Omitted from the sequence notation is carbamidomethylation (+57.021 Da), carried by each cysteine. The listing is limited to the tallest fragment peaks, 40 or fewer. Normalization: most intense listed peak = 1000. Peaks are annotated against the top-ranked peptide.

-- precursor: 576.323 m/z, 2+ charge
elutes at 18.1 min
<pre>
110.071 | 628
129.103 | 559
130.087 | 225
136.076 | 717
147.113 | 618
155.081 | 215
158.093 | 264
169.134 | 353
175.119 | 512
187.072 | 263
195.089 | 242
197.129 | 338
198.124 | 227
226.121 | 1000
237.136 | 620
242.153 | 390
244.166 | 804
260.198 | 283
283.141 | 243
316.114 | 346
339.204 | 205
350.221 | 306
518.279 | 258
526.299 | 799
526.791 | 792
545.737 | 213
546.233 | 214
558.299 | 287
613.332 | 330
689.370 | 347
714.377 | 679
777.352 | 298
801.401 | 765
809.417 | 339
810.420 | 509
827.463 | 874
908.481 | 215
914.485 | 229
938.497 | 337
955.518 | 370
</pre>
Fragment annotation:
147.113	y1 +K
244.166	y2 +P
526.299	y5 +PGQ
613.332	y6 +S
714.377	y7 +T
827.463	y8 +L
955.518	y9 +Q
526.791	y10²⁺ +P
197.129	b2 +VP
908.481	b9
129.103	y1-H2O
130.087	y1-NH3
938.497	y9-NH3
518.279	y10-NH3²⁺
169.134	a2
155.081	int(PG)
198.124	int(PQ-CO)
226.121	int(PQ)
242.153	int(QL)
283.141	int(PGQ)
339.204	int(PQL)
Call: VPQLTSPGQPK (confidence 0.99)
Modified residues: none
Monoisotopic mass: 1150.6346 Da
Matched intensity: 57%
Backbone bonds with an ion: 8 of 10
Protein match: Chromosome 23 C6orf132 homolog (C23H6orf132, A0A3Q1LLX1)
Protein positions: 998-1008

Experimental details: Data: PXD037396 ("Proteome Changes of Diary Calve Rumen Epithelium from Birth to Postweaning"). This sample is of Bos taurus origin. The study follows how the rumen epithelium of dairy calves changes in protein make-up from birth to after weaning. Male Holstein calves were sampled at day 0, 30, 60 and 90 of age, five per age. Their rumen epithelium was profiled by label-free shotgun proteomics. Sample details: strain: Holstein; material: rumen epithelium. The digestion used trypsin. Mass spectrometer: Q Exactive HF. Fragmentation method: HCD.